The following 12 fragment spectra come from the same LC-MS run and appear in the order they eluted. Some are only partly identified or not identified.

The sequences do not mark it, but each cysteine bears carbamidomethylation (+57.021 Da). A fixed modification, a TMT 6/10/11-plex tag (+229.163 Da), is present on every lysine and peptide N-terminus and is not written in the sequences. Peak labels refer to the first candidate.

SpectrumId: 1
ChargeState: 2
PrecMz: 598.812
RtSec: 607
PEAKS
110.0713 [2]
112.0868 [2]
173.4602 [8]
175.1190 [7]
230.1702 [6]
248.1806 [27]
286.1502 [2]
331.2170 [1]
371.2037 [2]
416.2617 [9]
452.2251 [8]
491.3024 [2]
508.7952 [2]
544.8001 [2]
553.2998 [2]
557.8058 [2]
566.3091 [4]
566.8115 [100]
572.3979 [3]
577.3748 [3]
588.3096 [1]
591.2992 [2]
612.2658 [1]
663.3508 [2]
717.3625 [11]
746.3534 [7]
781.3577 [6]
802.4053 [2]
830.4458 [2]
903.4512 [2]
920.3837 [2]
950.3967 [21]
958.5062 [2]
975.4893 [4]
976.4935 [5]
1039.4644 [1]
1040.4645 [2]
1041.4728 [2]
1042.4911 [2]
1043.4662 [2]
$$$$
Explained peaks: 112.0868 = immonium R-NH3, 175.1190 = y1+, 230.1702 = tag ion, 286.1502 = y2-NH3+, 331.2170 = b1+, 416.2617 = y3+, 491.3024 = a3+, 566.8115 = p-CH4SO++, 717.3625 = b5-CH4SO+, 781.3577 = b5+, 802.4053 = y7-CH4SO+, 830.4458 = b6-CH4SO+, 958.5062 = b7-CH4SO+
Interpretation: TTSM(ox)DIQR
Match confidence: fairly high

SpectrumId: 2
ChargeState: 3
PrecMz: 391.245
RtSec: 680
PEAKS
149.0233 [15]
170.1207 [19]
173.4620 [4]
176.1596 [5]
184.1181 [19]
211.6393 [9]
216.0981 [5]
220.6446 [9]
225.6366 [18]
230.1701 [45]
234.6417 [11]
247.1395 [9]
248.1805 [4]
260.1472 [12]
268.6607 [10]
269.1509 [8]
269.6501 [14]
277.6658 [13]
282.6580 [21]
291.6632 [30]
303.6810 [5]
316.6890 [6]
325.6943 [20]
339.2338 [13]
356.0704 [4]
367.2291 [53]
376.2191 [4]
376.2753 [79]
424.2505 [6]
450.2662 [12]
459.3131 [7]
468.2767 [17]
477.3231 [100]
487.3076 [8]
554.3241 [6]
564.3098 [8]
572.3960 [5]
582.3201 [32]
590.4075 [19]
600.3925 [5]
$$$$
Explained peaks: 184.1181 = b1++, 216.0981 = internal-SAG, 230.1701 = tag ion, 282.6580 = b4-H2O++, 291.6632 = b4++, 339.2338 = a1+, 367.2291 = b1+, 376.2753 = y1+, 459.3131 = y2-H2O+, 477.3231 = y2+, 554.3241 = a4+, 564.3098 = b4-H2O+, 572.3960 = y3-H2O+, 582.3201 = b4+, 590.4075 = y3+
Interpretation: HSAGLTK
Match confidence: fairly high

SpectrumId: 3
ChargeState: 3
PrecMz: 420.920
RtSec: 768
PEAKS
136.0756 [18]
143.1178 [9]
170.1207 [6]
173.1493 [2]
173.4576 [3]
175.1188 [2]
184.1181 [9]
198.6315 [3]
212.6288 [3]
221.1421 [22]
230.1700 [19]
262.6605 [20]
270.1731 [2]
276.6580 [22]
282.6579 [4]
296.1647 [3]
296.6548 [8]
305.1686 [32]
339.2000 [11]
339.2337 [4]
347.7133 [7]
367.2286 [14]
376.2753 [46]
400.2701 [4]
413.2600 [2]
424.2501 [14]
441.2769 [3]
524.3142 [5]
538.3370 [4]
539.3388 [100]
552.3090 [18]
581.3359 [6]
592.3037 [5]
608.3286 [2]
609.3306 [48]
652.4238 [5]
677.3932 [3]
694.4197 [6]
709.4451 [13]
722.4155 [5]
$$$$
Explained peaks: 136.0756 = immonium Y, 184.1181 = b1++, 212.6288 = b2++, 230.1700 = tag ion, 270.1731 = y2++, 276.6580 = b3++, 296.1647 = b4-H2O++, 296.6548 = b4-NH3++, 305.1686 = b4++, 339.2337 = a1+, 367.2286 = b1+, 376.2753 = y1+, 424.2501 = b2+, 524.3142 = a3+, 539.3388 = y2+, 552.3090 = b3+, 581.3359 = a4+, 592.3037 = b4-NH3+, 609.3306 = b4+, 652.4238 = y3+, 694.4197 = a5+, 709.4451 = y4+, 722.4155 = b5+
Interpretation: HGQGIYK
Match confidence: high

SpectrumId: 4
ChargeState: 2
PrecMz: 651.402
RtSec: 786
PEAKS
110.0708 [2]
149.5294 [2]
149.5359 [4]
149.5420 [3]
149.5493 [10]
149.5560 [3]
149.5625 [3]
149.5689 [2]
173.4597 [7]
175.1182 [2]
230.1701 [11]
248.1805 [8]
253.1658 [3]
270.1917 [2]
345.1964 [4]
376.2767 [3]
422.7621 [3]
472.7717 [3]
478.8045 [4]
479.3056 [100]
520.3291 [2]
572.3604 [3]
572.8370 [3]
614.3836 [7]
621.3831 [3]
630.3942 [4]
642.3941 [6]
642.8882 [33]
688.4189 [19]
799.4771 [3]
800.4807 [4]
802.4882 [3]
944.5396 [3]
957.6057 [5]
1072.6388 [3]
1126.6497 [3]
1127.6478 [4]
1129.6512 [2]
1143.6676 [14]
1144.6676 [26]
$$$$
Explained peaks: 230.1701 = tag ion, 270.1917 = internal-LR, 345.1964 = b1+, 376.2767 = y1+, 422.7621 = y6++, 479.3056 = y7++, 520.3291 = y3+, 614.3836 = b3+, 642.3941 = p-H2O++, 642.8882 = p-NH3++, 688.4189 = y5+, 957.6057 = y7+
Interpretation: DLRPAGSK
Match confidence: fairly high

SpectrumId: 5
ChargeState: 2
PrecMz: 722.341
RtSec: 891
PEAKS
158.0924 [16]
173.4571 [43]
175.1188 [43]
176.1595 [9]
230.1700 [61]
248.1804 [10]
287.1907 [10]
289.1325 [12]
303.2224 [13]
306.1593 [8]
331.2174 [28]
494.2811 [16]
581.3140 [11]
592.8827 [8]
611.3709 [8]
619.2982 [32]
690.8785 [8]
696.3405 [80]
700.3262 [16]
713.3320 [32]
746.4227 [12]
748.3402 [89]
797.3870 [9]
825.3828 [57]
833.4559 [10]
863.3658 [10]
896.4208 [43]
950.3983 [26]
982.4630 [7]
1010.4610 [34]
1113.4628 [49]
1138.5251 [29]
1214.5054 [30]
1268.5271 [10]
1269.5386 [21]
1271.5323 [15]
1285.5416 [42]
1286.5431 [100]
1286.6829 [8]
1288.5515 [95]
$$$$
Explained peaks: 158.0924 = y1-NH3+, 175.1188 = y1+, 230.1700 = tag ion, 289.1325 = y2-NH3+, 303.2224 = a1+, 306.1593 = y2+, 331.2174 = b1+, 494.2811 = b2+, 581.3140 = b3+, 619.2982 = y5+, 696.3405 = b4+, 713.3320 = p-H2O++, 748.3402 = y6+, 797.3870 = a5+, 825.3828 = b5+, 863.3658 = y7+, 896.4208 = b6+, 950.3983 = y8+, 982.4630 = a7+, 1010.4610 = b7+, 1113.4628 = y9+, 1138.5251 = b8+
Interpretation: TYSDEANQMR
Match confidence: high

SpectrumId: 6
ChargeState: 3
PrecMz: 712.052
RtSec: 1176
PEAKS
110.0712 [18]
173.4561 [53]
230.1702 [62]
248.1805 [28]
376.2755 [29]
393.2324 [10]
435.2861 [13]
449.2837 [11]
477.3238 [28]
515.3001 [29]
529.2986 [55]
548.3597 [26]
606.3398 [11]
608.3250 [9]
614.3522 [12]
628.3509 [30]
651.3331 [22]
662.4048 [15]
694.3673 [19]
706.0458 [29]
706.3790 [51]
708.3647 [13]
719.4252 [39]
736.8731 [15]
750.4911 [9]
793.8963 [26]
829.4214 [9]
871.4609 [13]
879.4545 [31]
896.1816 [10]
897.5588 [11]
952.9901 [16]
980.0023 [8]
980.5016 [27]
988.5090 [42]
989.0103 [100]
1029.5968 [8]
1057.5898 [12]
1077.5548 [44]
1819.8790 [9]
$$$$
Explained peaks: 230.1702 = tag ion, 376.2755 = y1+, 393.2324 = b1+, 449.2837 = b3++, 477.3238 = y2+, 529.2986 = b4++, 548.3597 = y3+, 628.3509 = b6++, 662.4048 = y4+, 706.0458 = p-H2O+++, 706.3790 = p-NH3+++, 708.3647 = b7++, 719.4252 = y5+, 736.8731 = b8++, 750.4911 = b2+, 793.8963 = b9++, 829.4214 = b10++, 871.4609 = y11++, 879.4545 = y6+, 897.5588 = b3+, 980.5016 = y7+, 1029.5968 = a4+, 1057.5898 = b4+, 1077.5548 = y8+
Interpretation: YKFCPTCGNATK
Match confidence: high

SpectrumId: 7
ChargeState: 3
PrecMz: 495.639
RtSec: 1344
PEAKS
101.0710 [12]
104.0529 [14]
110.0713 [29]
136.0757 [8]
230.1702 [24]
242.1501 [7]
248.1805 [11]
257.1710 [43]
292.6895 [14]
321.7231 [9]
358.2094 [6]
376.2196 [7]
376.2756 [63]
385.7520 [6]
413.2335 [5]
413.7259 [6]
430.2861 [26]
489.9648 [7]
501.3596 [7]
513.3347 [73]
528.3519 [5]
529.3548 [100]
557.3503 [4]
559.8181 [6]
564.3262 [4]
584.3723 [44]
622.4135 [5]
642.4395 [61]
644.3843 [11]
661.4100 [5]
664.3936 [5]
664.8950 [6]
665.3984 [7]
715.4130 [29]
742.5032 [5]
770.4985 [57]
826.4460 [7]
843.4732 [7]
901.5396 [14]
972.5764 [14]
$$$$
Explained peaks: 230.1702 = tag ion, 242.1501 = internal-IAG, 358.2094 = y6++, 413.2335 = y8-H2O++, 413.7259 = y8-NH3++, 489.9648 = p-NH3+++, 501.3596 = a3+, 529.3548 = b3+, 642.4395 = b4+, 715.4130 = y6+, 742.5032 = a6+, 770.4985 = b6+, 826.4460 = y8-NH3+, 843.4732 = y8+
Interpretation: LVSIAGTRPSVR
Match confidence: very low

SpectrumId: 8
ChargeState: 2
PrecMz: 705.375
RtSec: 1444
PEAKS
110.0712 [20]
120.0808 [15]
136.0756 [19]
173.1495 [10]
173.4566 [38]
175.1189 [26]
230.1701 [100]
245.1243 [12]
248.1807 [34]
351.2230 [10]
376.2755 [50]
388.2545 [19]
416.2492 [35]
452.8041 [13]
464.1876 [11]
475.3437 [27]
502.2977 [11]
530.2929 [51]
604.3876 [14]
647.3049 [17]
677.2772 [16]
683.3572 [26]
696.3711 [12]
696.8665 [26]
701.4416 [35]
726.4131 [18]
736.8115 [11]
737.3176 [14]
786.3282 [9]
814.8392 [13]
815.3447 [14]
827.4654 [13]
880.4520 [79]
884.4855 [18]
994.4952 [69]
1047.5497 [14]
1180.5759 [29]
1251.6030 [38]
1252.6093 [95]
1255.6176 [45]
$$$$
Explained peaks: 136.0756 = immonium Y, 175.1189 = y1+, 230.1701 = tag ion, 245.1243 = y2-NH3+, 388.2545 = a1+, 416.2492 = b1+, 502.2977 = a2+, 530.2929 = b2+, 696.3711 = p-H2O++, 726.4131 = b4+, 827.4654 = b5+, 880.4520 = y8+, 884.4855 = b6+, 994.4952 = y9+, 1047.5497 = b7+
Interpretation: WNPVTGYTSR
Match confidence: high

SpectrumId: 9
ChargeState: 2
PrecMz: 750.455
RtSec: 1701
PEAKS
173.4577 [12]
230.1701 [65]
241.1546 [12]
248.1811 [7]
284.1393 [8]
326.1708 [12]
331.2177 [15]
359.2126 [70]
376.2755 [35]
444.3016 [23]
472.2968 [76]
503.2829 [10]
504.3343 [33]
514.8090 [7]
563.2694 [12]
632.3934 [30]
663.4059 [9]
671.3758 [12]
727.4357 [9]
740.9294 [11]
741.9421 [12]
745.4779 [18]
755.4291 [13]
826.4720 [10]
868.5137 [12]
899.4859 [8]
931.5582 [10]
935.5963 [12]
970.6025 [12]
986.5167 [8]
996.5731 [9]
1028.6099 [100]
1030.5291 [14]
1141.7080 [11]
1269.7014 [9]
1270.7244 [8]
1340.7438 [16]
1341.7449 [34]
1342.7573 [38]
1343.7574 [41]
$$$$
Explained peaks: 230.1701 = tag ion, 284.1393 = internal-PW, 331.2177 = a1+, 359.2126 = b1+, 376.2755 = y1+, 444.3016 = a2+, 472.2968 = b2+, 504.3343 = y2+, 514.8090 = y6++, 632.3934 = y3+, 727.4357 = a4+, 741.9421 = p-NH3++, 745.4779 = y4+, 755.4291 = b4+, 868.5137 = b5+, 931.5582 = y5+, 996.5731 = b6+, 1028.6099 = y6+
Interpretation: EIPWIQQK
Match confidence: high

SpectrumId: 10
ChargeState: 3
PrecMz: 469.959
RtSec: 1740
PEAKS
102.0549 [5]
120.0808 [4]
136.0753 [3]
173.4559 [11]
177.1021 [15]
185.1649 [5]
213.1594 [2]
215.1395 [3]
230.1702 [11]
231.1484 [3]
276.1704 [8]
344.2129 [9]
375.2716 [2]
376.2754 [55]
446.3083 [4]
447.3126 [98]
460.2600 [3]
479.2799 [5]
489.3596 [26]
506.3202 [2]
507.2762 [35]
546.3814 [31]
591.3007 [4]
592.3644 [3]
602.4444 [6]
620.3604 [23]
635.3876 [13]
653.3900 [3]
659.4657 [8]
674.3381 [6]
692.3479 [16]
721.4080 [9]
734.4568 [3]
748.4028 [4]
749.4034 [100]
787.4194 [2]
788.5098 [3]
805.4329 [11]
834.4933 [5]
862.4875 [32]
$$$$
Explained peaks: 102.0549 = immonium E, 136.0753 = immonium Y, 185.1649 = internal-LV-CO, 213.1594 = internal-LV, 230.1702 = tag ion, 344.2129 = b1+, 376.2754 = y1+, 447.3126 = y2+, 479.2799 = a2+, 507.2762 = b2+, 546.3814 = y3+, 592.3644 = a3+, 620.3604 = b3+, 659.4657 = y4+, 721.4080 = a4+, 749.4034 = b4+, 788.5098 = y5+, 834.4933 = a5+, 862.4875 = b5+
Interpretation: NYLELVAK
Match confidence: high

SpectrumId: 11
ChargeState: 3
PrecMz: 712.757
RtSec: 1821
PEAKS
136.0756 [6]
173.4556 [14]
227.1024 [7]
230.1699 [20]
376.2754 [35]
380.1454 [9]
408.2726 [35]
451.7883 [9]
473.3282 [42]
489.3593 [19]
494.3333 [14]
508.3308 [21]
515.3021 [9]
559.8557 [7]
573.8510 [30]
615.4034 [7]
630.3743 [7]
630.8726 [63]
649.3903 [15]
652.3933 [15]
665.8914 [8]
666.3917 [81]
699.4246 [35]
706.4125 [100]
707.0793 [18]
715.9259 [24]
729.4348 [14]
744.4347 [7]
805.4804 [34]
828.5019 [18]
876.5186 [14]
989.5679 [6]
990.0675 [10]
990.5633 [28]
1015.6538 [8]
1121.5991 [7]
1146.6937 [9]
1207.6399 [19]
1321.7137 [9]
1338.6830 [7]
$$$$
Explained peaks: 230.1699 = tag ion, 376.2754 = y1+, 408.2726 = b3++, 451.7883 = b4++, 489.3593 = y2+, 508.3308 = b5++, 573.8510 = b6++, 630.8726 = b7++, 649.3903 = y3+, 666.3917 = b8++, 706.4125 = y4+, 707.0793 = p-NH3+++, 715.9259 = b9++, 744.4347 = b10++, 805.4804 = y5+, 876.5186 = y6+, 990.5633 = y7+, 1015.6538 = b5+, 1121.5991 = y8+, 1146.6937 = b6+, 1321.7137 = y10+
Interpretation: KIDSLMNAVGCLK
Match confidence: high

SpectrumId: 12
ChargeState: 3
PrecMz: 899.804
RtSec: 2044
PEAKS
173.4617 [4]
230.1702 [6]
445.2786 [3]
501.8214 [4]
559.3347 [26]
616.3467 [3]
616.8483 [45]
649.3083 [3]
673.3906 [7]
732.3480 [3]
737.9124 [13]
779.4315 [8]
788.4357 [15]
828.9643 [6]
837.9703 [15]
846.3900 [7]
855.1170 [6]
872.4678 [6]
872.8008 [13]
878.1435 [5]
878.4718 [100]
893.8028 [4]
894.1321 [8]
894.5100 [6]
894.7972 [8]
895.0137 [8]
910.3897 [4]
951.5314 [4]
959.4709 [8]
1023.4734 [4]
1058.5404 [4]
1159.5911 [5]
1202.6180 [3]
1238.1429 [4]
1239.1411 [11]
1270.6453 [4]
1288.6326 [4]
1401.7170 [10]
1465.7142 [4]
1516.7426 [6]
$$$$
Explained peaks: 230.1702 = tag ion, 445.2786 = b4++, 501.8214 = b5++, 559.3347 = b6++, 616.8483 = b7++, 649.3083 = y5+, 673.3906 = b8++, 732.3480 = y6-CH4SO+, 737.9124 = b9++, 779.4315 = b10-H2O++, 788.4357 = b10++, 828.9643 = b11-H2O++, 837.9703 = b11++, 846.3900 = y7-CH4SO+, 878.4718 = p-CH4SO+++, 893.8028 = p-H2O+++, 894.1321 = p-NH3+++, 894.5100 = b12++, 895.0137 = b12++ iso1, 910.3897 = y7+, 951.5314 = b13++, 959.4709 = y8-CH4SO+, 1023.4734 = y8+, 1058.5404 = y9-CH4SO+, 1159.5911 = y10-CH4SO+, 1288.6326 = y11-CH4SO+, 1401.7170 = y12-CH4SO+, 1465.7142 = y12+, 1516.7426 = y13-CH4SO+
Interpretation: TSNKIDDIETVINM(ox)LCNSR
Match confidence: high

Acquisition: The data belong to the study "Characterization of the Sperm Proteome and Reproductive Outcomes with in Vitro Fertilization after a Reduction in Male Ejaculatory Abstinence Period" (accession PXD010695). Organism(s): Homo sapiens. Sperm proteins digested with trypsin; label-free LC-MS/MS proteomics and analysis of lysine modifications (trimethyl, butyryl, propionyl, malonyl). The digest was prepared with trypsin. Instrument: Orbitrap Fusion (fragmentation by HCD).